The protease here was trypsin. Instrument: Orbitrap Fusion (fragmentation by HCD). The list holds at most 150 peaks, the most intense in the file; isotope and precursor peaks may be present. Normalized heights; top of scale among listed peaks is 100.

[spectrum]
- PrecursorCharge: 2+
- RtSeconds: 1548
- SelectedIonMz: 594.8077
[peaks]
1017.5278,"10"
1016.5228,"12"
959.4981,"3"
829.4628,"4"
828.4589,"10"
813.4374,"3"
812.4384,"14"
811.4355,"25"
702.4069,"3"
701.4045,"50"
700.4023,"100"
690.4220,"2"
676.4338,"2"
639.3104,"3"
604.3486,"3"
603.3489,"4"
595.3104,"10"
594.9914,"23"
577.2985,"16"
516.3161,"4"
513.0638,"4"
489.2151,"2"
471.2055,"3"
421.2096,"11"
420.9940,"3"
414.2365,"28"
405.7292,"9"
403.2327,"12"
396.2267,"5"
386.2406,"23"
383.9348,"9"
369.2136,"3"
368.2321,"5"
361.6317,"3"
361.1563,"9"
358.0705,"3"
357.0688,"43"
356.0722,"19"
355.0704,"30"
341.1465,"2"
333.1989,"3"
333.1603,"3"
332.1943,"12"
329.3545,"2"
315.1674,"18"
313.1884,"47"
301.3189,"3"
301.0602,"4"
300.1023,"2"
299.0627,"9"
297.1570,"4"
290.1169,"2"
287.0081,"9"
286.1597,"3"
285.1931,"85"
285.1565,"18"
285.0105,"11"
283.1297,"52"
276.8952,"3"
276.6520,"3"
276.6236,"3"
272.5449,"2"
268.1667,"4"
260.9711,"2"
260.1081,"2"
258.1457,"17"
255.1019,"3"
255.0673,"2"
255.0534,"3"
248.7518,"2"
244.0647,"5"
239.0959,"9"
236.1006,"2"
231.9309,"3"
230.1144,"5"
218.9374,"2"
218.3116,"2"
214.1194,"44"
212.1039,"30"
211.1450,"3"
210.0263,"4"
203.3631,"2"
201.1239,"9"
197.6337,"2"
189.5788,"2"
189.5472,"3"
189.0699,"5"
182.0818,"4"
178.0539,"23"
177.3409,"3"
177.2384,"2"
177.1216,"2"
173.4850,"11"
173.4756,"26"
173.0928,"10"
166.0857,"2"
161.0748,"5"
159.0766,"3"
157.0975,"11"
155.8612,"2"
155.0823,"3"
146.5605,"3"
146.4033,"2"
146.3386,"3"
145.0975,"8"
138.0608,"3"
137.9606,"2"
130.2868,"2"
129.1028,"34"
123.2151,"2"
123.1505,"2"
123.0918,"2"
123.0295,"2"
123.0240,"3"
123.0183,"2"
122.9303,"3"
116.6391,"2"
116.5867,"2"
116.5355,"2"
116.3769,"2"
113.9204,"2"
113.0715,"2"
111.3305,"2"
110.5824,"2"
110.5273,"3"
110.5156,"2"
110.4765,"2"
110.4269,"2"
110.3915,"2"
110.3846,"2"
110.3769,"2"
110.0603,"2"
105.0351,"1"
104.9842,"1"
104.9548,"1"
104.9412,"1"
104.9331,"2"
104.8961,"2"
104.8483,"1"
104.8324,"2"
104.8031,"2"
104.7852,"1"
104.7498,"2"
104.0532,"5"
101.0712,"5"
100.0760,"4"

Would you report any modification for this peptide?
The answer is no.

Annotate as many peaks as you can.
y3 +GQK 332.19, y4 +A 403.23, y5 +L 516.32, y6 +S 603.35, y7 +P 700.40, y8 +Q 828.46, y9 +M 959.50, y10 +G 1016.52, b2 +AT 173.09, b3 +G 230.11, b4 +M 361.16, b5 +Q 489.22, y1-H2O 129.10, y2-NH3 258.15, y3-NH3 315.17, y8-NH3 811.44, y8-H2O^2 405.73, b2-H2O 155.08, b3-H2O 212.10, b5-H2O 471.21, a2 145.10, a4 333.16, TGM internal 290.12, PSLA internal 369.21, immonium Q 101.07, immonium M 104.05, y3 M+1 333.20, y7 M+1 701.40, y7 M+2 702.41, y8-NH3 M+1 812.44, y8-NH3 M+2 813.44, y8 M+1 829.46, y10 M+1 1017.53

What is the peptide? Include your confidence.
ATGMQPSLAGQK - confident

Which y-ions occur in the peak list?
y3, y4, y5, y6, y7, y8, y9 and y10.

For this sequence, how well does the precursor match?
We calculate m/z 594.8057, so the error is +3.4 ppm.

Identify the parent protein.
Heterodisulfide reductase, putative (DVU_0848, Q72DT1), residues 347 to 358.